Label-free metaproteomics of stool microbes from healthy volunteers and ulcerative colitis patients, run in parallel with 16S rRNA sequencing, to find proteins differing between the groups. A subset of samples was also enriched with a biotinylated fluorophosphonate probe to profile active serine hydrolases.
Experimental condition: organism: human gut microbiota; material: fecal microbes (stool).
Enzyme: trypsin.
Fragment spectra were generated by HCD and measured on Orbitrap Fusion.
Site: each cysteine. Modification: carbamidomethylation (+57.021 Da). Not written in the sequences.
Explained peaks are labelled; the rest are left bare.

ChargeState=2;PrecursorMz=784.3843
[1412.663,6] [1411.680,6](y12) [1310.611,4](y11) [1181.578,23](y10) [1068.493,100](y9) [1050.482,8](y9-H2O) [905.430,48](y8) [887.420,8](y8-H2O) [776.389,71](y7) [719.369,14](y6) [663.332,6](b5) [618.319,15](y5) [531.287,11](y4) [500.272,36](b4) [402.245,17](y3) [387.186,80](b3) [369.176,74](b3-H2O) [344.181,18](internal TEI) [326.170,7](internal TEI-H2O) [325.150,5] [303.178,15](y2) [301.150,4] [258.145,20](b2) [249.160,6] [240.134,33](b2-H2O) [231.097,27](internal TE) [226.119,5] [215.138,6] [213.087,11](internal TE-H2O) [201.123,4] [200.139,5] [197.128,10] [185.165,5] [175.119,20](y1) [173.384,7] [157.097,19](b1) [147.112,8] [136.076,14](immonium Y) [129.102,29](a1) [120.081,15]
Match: (+43.01)-ITEIYEGTSEVQR
Estimated confidence: 90%
Elemental formula: C66H106N18O26; Cleavages seen: 12 of 12